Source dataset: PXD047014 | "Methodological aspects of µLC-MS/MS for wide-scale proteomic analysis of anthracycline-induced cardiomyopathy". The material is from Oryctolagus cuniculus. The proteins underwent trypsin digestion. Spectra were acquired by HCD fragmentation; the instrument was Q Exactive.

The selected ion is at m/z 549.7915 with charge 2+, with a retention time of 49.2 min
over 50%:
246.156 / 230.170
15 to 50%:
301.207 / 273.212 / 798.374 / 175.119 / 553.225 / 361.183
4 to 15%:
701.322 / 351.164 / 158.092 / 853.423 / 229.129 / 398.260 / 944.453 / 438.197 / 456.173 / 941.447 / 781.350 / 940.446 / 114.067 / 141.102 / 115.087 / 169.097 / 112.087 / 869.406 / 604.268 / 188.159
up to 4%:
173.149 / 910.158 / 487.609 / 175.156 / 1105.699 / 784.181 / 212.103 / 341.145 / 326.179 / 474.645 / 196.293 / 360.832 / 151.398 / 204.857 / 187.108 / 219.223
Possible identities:
- (+229.16)-APPAGDDAR (99%)
PTMs: a TMT 6/10/11-plex tag on the N-terminus
Formula: C43[13C]4H76N13[15N]O16
Share of listed intensity explained: 83%
Cleavages seen: 6 of 8
Neutral mass: 1097.568 Da
Ion assignments:
112.087  imm(R-NH3)
141.102  internal PA-CO
158.092  y1-NH3
169.097  internal PA
175.119  y1
229.129  y2-NH3
230.170  tag ion
246.156  y2
273.212  a1
301.207  b1
341.145  internal PAGD
351.164  y7^2
361.183  y3
398.260  b2
438.197  internal PPAGD
456.173  internal PAGDD
553.225  internal PPAGDD
604.268  y6
701.322  y7
781.350  y8-NH3
798.374  y8
853.423  b7